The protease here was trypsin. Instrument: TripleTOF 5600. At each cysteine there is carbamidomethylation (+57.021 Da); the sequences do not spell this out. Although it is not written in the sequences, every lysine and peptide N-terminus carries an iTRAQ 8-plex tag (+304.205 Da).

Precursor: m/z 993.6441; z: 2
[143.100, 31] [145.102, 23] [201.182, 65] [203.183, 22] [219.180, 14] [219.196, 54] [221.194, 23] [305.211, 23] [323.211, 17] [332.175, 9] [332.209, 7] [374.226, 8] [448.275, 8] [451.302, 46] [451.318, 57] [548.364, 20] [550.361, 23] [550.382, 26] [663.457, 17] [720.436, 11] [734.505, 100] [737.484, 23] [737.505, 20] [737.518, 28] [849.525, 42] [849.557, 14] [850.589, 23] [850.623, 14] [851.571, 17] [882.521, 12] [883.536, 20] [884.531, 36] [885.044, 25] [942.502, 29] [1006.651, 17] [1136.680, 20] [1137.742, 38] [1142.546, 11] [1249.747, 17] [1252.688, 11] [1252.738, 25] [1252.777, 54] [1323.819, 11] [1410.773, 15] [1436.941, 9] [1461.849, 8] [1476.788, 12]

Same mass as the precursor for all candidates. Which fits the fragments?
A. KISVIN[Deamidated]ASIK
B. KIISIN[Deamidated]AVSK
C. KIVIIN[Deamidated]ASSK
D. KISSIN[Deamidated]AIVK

Option D: KISSIN[Deamidated]AIVK. A count of matched b and y ions gives 5 for A, 5 for B, 5 for C and 11 for D.

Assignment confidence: 0.99
Peak annotations: cleaved tag (305.211); y(1) (451.318); y(2) (550.382); y(4) (734.505); b(1) (737.518); y(5) (849.525); b(2) (850.589); b(4)-H2O (1006.651); y(8) (1136.680); b(5) (1137.742); y(9) (1249.747); b(6) (1252.777); b(7) (1323.819)